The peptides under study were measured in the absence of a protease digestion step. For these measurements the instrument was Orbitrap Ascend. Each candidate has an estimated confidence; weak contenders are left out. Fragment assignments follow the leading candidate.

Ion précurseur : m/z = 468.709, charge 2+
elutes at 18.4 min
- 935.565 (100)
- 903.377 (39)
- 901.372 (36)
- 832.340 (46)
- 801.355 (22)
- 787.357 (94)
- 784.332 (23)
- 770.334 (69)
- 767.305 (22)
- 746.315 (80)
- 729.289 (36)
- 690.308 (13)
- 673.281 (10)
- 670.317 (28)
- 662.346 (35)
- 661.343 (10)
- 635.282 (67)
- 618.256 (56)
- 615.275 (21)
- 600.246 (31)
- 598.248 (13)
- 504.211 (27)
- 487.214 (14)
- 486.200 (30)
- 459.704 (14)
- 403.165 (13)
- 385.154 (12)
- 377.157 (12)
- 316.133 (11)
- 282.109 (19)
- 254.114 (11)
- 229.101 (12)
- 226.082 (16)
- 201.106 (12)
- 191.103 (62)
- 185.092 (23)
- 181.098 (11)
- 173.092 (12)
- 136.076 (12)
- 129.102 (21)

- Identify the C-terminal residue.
  Residue: alanine (A).

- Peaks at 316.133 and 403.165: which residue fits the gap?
  A difference of 87.032 is observed; it matches serine (S), residue mass 87.032.

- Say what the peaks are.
  y2+ +TA 191.103; b2+ +MP 229.101; b3+ +S 316.133; b4+ +S 403.165; b5+ +T 504.211; b6+ +N 618.256; b7+ +Q 746.315; y2-H2O+ 173.092; y7-H2O+ 690.308; y8-H2O+ 787.357; b4-H2O+ 385.154; b5-H2O+ 486.200; b6-H2O+ 600.246; b7-NH3+ 729.289; a2+ 201.106; p-H2O++ 459.704; int. PS 185.092; int. PSSTN 487.214; int. PSSTNQ 615.275

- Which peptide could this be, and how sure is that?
  * MPSSTNQTA (98%)

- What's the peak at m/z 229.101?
  That peak, m/z 229.101, is b2+: the first 2 residues (MP), charge 1+.

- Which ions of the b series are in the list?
  b2, b3, b4, b5, b6 and b7.

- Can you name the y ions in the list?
  y2.